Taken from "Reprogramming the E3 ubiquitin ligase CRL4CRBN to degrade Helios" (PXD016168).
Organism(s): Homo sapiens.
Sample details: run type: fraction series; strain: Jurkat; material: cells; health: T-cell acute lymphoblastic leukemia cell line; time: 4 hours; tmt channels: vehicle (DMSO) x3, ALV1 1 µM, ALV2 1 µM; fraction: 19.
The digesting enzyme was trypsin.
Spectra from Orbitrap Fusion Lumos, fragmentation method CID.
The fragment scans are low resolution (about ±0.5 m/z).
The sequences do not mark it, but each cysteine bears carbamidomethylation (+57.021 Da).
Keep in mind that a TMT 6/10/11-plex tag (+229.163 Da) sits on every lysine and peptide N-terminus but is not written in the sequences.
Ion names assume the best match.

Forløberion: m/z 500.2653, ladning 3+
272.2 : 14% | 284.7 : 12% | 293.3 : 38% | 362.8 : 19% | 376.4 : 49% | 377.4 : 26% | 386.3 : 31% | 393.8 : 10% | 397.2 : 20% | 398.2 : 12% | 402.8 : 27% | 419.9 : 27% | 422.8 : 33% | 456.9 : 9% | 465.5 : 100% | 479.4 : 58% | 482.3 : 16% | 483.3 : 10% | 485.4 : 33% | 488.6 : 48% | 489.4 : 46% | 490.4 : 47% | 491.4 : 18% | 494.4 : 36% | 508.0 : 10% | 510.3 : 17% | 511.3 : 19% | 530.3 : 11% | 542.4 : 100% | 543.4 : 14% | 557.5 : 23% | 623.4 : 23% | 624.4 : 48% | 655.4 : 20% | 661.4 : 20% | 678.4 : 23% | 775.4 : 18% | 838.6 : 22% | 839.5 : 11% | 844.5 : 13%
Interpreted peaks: y2 = 272.2, y7^2+ = 362.8, y3 = 386.3, y8^2+ = 419.9, b5^2+ = 422.8, b6^2+ = 479.4, y4 = 485.4, parent-H2O^3+ = 494.4, b7^2+ = 508.0, b2 = 530.3, y5 = 542.4, y5 isotope = 543.4, b8^2+ = 557.5, y6 = 655.4, b3 = 661.4, b4 = 775.4, y8 = 838.6, y8 isotope = 839.5, b5 = 844.5
Best match: NWMNS[-18.0106]LGVNPR, 90%
PTMs: dehydration on S5 | Mass error: +1.8 ppm | Order not shown by the fragments: N1-W2, P10-R11